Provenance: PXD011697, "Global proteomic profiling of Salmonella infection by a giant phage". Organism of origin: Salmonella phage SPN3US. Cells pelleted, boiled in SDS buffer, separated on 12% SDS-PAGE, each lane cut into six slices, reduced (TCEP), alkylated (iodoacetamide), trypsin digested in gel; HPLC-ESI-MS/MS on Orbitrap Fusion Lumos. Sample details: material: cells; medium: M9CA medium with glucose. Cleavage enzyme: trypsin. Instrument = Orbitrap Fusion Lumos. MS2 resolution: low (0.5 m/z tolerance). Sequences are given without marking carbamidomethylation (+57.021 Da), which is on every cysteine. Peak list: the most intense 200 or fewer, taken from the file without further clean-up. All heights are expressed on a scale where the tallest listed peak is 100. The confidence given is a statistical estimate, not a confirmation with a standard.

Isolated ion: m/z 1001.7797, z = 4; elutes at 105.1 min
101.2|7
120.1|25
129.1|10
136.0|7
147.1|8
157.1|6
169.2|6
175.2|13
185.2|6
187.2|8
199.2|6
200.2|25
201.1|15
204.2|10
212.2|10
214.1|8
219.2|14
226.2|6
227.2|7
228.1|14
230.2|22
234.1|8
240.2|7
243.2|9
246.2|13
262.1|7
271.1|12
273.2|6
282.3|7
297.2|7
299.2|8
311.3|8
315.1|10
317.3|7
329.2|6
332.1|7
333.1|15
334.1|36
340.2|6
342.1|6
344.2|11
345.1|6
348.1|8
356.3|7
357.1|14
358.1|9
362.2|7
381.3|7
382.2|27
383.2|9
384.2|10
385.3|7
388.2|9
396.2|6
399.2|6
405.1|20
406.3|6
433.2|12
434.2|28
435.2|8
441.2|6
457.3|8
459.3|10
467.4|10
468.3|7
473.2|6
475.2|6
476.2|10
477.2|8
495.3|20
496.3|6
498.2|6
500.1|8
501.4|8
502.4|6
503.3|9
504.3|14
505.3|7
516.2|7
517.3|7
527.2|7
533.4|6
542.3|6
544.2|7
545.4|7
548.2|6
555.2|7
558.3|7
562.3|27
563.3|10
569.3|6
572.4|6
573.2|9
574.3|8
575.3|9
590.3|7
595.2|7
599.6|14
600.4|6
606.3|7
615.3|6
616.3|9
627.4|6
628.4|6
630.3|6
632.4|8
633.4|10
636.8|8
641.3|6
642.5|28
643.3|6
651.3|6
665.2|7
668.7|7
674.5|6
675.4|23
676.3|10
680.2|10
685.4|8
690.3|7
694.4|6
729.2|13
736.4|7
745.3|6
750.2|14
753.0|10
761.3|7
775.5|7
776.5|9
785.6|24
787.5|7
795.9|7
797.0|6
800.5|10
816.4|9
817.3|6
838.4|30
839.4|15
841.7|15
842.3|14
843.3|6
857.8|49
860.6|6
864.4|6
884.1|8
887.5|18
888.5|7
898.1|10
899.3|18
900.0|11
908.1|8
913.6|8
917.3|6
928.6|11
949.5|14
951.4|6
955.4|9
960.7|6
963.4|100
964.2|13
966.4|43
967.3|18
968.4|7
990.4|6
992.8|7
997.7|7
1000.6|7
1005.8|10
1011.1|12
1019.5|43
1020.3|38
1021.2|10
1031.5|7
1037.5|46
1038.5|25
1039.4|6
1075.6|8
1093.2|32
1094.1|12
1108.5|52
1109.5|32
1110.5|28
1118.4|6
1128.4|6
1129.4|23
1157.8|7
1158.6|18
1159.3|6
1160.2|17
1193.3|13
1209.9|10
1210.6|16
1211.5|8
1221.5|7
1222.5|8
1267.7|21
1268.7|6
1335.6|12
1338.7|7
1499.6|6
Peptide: LMHIHENRPGVLTALNQIFAEQGVNIAAQYLQTSAR (0.99)
Calculated monoisotopic mass: 4003.0850 Da
Error: +1.2 ppm
Share of listed intensity explained: 36%
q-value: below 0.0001
Measured neutral mass: 4003.090 Da
Assigned peaks:
- 120.1: imm F
- 136.0: imm Y
- 157.1: y1-H2O
- 175.2: y1
- 228.1: y2-H2O or b2-NH3
- 246.2: y2
- 315.1: y3-H2O
- 333.1: y3
- 382.2: b3
- 383.2: b3+i
- 434.2: y4
- 435.2: y4+i
- 495.3: b4
- 496.3: b4+i
- 544.2: y5-H2O
- 562.3: y5
- 563.3: y5+i
- 632.4: b5
- 675.4: y6
- 676.3: y6+i
- 761.3: b6
- 785.6: b14²⁺
- 838.4: y7
- 839.4: y7+i
- 857.8: b23³⁺
- 949.5: y8-NH3
- 963.4: b17²⁺
- 966.4: y8
- 967.3: y8+i
- 1019.5: b18²⁺
- 1031.5: b8
- 1037.5: y9
- 1038.5: y9+i
- 1093.2: b19²⁺
- 1108.5: y10
- 1109.5: y10+i
- 1193.3: b21²⁺
- 1335.6: y12